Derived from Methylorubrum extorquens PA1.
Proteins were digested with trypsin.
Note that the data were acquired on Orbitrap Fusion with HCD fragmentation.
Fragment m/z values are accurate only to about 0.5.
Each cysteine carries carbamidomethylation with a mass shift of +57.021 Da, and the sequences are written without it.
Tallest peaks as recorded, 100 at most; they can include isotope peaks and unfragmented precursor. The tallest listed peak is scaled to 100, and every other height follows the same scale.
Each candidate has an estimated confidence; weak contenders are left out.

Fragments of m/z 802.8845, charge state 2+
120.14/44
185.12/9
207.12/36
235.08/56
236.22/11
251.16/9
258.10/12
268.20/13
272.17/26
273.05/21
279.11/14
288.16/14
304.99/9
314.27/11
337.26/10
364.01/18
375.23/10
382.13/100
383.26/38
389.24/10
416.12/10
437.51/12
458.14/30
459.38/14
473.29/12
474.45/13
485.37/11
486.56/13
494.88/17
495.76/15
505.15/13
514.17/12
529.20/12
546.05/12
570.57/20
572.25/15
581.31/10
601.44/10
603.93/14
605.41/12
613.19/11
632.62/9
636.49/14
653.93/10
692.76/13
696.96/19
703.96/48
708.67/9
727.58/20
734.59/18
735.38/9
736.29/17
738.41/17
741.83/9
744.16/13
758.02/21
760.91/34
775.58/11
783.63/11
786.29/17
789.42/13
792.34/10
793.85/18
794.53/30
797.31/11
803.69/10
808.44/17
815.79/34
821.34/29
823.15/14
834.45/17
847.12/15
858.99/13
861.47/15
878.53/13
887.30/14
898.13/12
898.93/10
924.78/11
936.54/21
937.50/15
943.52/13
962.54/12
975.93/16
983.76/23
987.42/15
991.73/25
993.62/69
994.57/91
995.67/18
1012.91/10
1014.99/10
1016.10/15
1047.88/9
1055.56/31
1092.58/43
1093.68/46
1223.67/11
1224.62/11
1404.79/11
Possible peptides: {"SFFMVGSDYIWPR": "99%"}
Mods: none
Elemental formula: C77H105N17O19S
Calculated mass: 1603.7493 Da
Precursor error: +3.2 ppm
Intensity explained: 25%
Bonds covered: 7 of 12
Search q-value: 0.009
Precursor neutral mass: 1603.754 Da
Ion assignments:
* 272.17 = y2
* 458.14 = y3
* 936.54 = y7
* 993.62 = y8
* 1092.58 = y9
* 1223.67 = y10
* 235.08 = b2
* 382.13 = b3
* 738.41 = b7-H2O
* 207.12 = a2
* 793.85 = precursor-H2O++
* 120.14 = Imm-F
* 937.50 = y7 13C